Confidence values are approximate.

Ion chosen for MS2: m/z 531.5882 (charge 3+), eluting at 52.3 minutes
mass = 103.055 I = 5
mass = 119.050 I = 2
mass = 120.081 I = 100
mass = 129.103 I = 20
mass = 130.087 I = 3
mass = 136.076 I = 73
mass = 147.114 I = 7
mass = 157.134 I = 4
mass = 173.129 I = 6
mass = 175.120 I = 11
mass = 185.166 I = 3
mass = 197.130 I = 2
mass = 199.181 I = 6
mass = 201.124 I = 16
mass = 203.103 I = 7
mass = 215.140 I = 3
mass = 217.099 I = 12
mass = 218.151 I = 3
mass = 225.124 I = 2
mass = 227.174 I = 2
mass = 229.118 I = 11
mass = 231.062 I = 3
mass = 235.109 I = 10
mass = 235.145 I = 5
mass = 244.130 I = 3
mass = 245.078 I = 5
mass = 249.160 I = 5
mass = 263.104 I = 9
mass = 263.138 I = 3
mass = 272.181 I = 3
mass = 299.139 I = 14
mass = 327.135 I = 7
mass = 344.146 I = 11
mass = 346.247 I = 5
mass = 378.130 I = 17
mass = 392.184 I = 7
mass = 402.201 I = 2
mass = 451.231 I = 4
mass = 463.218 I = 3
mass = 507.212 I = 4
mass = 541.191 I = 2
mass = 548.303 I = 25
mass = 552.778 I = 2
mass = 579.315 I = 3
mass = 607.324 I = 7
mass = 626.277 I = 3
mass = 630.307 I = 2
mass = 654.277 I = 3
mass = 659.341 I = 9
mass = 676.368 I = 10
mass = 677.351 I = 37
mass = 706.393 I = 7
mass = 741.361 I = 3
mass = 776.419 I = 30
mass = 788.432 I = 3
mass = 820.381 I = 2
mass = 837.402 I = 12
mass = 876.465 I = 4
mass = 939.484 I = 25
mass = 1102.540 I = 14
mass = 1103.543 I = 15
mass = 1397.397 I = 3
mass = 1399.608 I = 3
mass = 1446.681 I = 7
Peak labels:
m/z 147.114: y1
m/z 218.151: y2
m/z 346.247: y3
m/z 548.303: y5
m/z 677.351: y6
m/z 776.419: y7
m/z 939.484: y8
m/z 1102.540: y9
m/z 263.104: b2
m/z 378.130: b3
m/z 654.277: b5
m/z 129.103: y1-H2O
m/z 130.087: y1-NH3
m/z 201.124: y2-NH3
m/z 659.341: y6-H2O
m/z 235.109: a2
m/z 229.118: int(DI)
m/z 231.062: int(DD)
m/z 235.145: int(YV-CO)
m/z 244.130: int(DK)
m/z 263.138: int(YV)
m/z 299.139: int(YY-CO)
m/z 327.135: int(YY)
m/z 344.146: int(DDI)
m/z 392.184: int(DIY)
m/z 402.201: int(SDKA)
m/z 507.212: int(DDIY)
m/z 120.081: imm. F
m/z 136.076: imm. Y
m/z 1103.543: y9 isotope
Putative peptide: FDDIYYVESDKAK (99%)
Mods: none | Chemical formula: C73H105N15O25 | Precursor mass error: +1.4 ppm | Backbone bonds with an ion: 10 of 12

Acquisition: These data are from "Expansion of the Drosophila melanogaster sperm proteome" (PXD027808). Species: Drosophila melanogaster. Sample details: strain: w1118; material: sperm from seminal vesicles; time: 7 days old; medium: cornmeal medium. The proteins had been digested by trypsin. The spectra were recorded on Q Exactive.